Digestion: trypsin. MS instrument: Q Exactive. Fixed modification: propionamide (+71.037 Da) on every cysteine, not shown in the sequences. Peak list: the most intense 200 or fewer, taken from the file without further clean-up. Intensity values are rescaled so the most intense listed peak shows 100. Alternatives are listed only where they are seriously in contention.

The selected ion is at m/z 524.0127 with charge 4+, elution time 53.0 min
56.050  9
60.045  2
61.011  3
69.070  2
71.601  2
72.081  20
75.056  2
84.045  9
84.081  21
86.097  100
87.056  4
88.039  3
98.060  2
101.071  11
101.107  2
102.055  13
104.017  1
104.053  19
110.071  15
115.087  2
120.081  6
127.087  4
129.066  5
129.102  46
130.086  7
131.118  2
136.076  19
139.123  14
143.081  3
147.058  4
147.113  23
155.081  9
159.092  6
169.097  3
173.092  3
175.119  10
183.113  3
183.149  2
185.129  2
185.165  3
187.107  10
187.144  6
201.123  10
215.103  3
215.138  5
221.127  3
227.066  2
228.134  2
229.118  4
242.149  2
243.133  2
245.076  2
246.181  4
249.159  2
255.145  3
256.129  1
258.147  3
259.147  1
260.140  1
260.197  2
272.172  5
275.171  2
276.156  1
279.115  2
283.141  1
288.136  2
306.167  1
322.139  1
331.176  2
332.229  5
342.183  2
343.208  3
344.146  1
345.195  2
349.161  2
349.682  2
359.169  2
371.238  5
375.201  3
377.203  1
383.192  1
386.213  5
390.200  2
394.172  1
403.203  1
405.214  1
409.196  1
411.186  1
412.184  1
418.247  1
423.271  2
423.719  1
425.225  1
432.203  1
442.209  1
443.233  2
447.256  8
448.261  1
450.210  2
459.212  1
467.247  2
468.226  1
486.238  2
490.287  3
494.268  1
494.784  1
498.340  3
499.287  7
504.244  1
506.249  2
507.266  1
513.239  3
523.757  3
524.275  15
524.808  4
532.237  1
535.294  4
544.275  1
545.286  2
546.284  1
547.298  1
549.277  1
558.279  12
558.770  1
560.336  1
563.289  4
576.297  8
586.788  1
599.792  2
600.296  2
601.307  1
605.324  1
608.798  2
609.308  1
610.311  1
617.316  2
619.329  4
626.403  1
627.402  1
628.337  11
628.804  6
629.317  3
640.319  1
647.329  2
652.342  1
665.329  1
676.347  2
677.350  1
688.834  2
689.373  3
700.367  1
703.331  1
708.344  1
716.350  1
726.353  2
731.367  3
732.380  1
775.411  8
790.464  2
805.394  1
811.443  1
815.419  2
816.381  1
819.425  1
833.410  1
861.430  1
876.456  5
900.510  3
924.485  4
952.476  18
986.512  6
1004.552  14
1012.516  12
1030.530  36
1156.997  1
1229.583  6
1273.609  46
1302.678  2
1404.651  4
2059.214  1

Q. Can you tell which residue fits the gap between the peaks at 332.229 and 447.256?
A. Gap of 115.027 observed, consistent with residue mass 115.027 for aspartate (D).

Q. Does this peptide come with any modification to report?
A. No, none to report.

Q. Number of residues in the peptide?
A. Peptide length = 18 residues.

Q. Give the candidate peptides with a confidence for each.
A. RGQTCVVHYTGMLEDGKK
P(correct): 99%
Alternative assignments: none close

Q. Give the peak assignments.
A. immonium V at 72.081 | immonium E-H2O at 84.045 | immonium K-NH3 at 84.081 | immonium L/I at 86.097 | immonium D at 88.039 | immonium Q at 101.071 | immonium K at 101.107 | immonium E at 102.055 | immonium M at 104.053 | immonium H at 110.071 | y1-H2O at 129.102 | y1-NH3 at 130.086 | immonium Y at 136.076 | y1 at 147.113 | internal-LE-CO at 215.138 | internal-ED-H2O at 227.066 | internal-LE at 243.133 | internal-ED at 245.076 | internal-YTG at 322.139 | y3 at 332.229 | y6++ at 345.195 | internal-TGML at 403.203 | b4-H2O at 425.225 | b4 at 443.233 | y4 at 447.256 | y4 isotope at 448.261 | b8-NH3++ at 468.226 | b9++ at 558.279 | y5 at 576.297 | b10-H2O++ at 599.792 | b10++ at 608.798 | b6 at 716.350 | b7 at 815.419 | a8 at 924.485 | b8 at 952.476 | b11 at 1273.609 | b12 at 1404.651

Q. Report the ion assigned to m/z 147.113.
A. mz=147.113; ion=y1; description=the last residue (K), charge 1+

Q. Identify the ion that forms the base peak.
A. The ion observed at m/z 86.097 is immonium L/I. It represents the immonium ion of leucine or isoleucine.